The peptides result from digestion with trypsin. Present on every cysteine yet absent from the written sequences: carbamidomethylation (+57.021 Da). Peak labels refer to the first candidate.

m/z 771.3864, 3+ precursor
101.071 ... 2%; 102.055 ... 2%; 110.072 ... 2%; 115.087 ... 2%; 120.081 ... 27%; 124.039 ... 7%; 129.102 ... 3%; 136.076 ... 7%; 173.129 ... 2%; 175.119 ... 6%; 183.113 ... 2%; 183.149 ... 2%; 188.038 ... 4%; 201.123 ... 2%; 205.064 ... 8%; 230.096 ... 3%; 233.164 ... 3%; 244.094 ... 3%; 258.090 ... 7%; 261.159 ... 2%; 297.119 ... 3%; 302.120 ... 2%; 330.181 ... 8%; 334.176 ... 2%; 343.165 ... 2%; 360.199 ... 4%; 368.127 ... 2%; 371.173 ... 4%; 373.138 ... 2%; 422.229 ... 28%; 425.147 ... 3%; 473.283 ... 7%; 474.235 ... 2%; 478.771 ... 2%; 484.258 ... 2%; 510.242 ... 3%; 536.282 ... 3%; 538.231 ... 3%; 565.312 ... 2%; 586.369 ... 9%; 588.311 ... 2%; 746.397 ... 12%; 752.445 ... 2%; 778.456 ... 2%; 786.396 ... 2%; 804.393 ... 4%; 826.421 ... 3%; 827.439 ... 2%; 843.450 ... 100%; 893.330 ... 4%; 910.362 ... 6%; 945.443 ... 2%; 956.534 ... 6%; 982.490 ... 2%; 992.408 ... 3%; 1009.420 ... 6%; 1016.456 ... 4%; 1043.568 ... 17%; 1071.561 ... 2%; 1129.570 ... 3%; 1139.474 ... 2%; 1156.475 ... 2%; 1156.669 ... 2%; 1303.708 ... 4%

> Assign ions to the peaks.
175.119  y1 +R
360.199  y3 +NA
473.283  y4 +L
586.369  y5 +I
746.397  y6 +C
843.450  y7 +P
422.229  y7++
956.534  y8 +L
478.771  y8++
1043.568  y9 +S
1303.708  y11 +FL
205.064  b2 +GM(+15.99)
368.127  b3 +Y
425.147  b4 +G
538.231  b5 +I
910.362  b8 +ENE
1009.420  b9 +V
826.421  y7-NH3
474.235  b5-CH4SO
893.330  b8-NH3
992.408  b9-NH3
1139.474  b10-NH3
173.129  internal LS-CO
183.113  internal LS-H2O
201.123  internal LS
230.096  internal PC-CO
233.164  internal FL-CO
244.094  internal EN
258.090  internal PC
261.159  internal FL
334.176  internal YGI
371.173  internal LPC
373.138  internal ENE
484.258  internal LPCI
102.055  Imm-E
120.081  Imm-F
136.076  Imm-Y

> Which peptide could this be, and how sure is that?
GM(+15.99)YGIENEVFLSLPCILNAR - firm

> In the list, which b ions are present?
b2, b3, b4, b5, b8 and b9.

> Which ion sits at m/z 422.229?
m/z 422.229 = y7++; the last 7 residues (PCILNAR), charge 2+.

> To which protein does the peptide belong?
L-lactate dehydrogenase B chain (Ldhb, P16125), residues 280 to 299.

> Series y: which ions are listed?
y1, y3, y4, y5, y6, y7, y8, y9 and y11.